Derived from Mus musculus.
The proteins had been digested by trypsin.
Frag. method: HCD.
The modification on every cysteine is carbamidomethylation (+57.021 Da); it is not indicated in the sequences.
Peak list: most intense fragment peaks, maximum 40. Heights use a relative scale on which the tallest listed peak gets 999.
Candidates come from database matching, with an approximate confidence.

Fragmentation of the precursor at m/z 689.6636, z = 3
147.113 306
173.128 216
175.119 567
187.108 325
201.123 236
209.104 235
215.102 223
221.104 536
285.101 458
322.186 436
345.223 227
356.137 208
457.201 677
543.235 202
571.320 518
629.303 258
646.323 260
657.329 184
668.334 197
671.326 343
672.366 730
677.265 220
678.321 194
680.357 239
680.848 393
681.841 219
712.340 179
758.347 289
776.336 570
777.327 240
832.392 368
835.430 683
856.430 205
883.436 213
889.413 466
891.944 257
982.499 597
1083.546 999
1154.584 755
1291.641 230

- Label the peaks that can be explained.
  y1 at 175.12; y3 at 345.22; y5 at 571.32; y6 at 672.37; y7 at 835.43; y8 at 982.50; y9 at 1083.55; y10 at 1154.58; y11 at 1291.64; y11²⁺ at 646.32; y15²⁺ at 856.43; y16²⁺ at 891.94; b2 at 285.10; b3 at 356.14; b6 at 677.27; b7 at 776.34; b8²⁺ at 457.20; y16-NH3²⁺ at 883.44; b2-CH4SO at 221.10; b7-CH4SO at 712.34; p-CH4SO³⁺ at 668.33; internal HA at 209.10

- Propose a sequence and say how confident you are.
  M(+15.99)HATGYVHATFYTPEGLR (confidence 99%)